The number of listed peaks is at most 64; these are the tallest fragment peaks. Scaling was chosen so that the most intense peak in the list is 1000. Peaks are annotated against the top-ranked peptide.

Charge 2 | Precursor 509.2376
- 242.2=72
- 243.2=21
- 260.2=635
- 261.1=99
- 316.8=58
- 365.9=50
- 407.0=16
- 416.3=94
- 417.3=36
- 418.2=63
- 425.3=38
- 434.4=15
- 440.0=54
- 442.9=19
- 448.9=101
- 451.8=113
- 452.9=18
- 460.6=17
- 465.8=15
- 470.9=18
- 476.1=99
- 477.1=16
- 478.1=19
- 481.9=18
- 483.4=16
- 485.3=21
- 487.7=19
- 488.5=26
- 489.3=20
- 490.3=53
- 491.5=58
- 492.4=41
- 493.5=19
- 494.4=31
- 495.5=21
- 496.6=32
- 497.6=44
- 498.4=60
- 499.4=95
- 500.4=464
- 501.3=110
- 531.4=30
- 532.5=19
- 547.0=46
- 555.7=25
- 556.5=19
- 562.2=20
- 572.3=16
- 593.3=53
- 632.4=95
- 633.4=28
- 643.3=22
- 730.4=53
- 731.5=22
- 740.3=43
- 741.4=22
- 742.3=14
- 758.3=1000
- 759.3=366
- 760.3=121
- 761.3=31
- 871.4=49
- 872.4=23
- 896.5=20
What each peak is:
593.3: y5
730.4: y6 +H
416.3: y7^2+ +T
451.8: y8^2+ +A
425.3: b4
643.3: b6 +SM
758.3: b7 +D
871.4: b8 +I
242.2: y2-H2O
740.3: b7-H2O
260.2: y2 or a3
500.4: precursor-H2O^2+
731.5: y6 13C
741.4: b7-H2O 13C
759.3: b7 13C
872.4: b8 13C
Putative peptide: DATHSMDIK 99%
PTMs: none
Monoisotopic mass: 1016.4597 Da
Explained intensity: 62%
Neutral mass: 1016.461 Da
Order taken from the database: S5-M6

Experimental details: The study covers Streptococcus agalactiae FSL S3-026 and Streptococcus dysgalactiae subsp. equisimilis SK1249. The proteins were cleaved with trypsin. The fragment scans are low resolution (about ±0.5 m/z).